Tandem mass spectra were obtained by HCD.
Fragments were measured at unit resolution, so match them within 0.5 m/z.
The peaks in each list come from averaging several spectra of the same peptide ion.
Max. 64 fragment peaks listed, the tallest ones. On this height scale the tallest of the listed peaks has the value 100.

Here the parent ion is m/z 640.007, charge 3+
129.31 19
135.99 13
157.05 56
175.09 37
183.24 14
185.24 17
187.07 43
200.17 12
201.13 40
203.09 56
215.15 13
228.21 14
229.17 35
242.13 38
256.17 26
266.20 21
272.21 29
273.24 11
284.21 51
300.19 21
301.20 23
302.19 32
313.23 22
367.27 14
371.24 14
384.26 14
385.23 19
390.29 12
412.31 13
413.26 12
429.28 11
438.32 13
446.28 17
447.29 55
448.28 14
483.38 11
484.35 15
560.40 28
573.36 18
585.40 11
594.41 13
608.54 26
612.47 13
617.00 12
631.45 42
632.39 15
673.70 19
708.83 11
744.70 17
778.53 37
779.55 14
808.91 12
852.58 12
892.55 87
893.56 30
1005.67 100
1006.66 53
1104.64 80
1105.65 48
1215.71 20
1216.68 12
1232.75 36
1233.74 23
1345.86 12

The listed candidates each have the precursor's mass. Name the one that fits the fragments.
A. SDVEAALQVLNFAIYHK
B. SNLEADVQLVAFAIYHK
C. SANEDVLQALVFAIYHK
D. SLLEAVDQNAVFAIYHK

Answer: A
Count of matched b and y ions: 19 for A, 5 for B, 6 for C and 6 for D.

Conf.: 99%
Peaks accounted for:
* 175.09 = a2
* 203.09 = b2
* 266.20 = y2-H2O
* 284.21 = y2
* 302.19 = b3
* 429.28 = y3-H2O
* 447.29 = y3
* 448.28 = y3 13C
* 484.35 = b5-H2O
* 560.40 = y4
* 573.36 = b6
* 617.00 = y10^2
* 631.45 = y5
* 632.39 = y5 13C
* 673.70 = y11^2
* 708.83 = y12^2
* 744.70 = y13^2
* 778.53 = y6
* 779.55 = y6 13C
* 808.91 = y14^2 or b15-H2O^2
* 892.55 = y7
* 893.56 = y7 13C
* 1005.67 = y8
* 1006.66 = y8 13C
* 1104.64 = y9
* 1105.65 = y9 13C
* 1215.71 = y10-NH3
* 1216.68 = y10-NH3 13C
* 1232.75 = y10
* 1233.74 = y10 13C
* 1345.86 = y11